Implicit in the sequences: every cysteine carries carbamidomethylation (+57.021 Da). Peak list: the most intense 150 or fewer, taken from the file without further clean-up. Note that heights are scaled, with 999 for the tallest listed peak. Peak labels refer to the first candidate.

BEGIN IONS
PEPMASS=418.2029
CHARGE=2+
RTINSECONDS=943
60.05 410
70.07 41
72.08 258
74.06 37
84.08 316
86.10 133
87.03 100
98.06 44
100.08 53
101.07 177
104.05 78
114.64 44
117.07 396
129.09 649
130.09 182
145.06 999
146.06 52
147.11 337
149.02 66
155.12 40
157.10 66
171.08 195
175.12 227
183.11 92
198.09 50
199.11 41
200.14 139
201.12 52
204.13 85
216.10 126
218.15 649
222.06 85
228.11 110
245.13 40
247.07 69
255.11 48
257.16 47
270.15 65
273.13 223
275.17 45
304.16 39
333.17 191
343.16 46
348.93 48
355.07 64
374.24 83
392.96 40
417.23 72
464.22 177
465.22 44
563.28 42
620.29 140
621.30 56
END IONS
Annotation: y1 147.11 | y2 218.15 | y3 333.17 | y4 464.22 | y5 563.28 | y6 620.29 | b2 145.06 | b3 216.10 | y1-NH3 130.09 | y2-H2O 200.14 | y2-NH3 201.12 | b3-H2O 198.09 | b4-H2O 255.11 | a2 117.07 | internal-GV 157.10 | internal-MD 247.07 | imm V 72.08 | imm M 104.05 | b2 iso1 146.06 | y4 iso1 465.22 | y6 iso1 621.30
What it could be:
#1 SGAGVMDAK - 0.99
Molecular formula: C33H58N10O13S
Theoretical neutral mass: 834.3906 Da
Explained intensity: 53%
Source protein: Elongation factor Ts (tsf, Q04HW4)
Residues: 16-24
Organism: Streptococcus pneumoniae
Precursor neutral mass: 834.391 Da

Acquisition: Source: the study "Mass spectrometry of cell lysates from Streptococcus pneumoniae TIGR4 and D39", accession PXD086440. The study covers Streptococcus pneumoniae TIGR4 and Streptococcus pneumoniae D39. Sample conditions: strain: TIGR4; genotype: wild type; material: cell lysate; extract: size-exclusion fractions 4-5, >10 kDa, SDS-PAGE band. The enzyme used for digestion was trypsin. The instrument used was Q Exactive HF.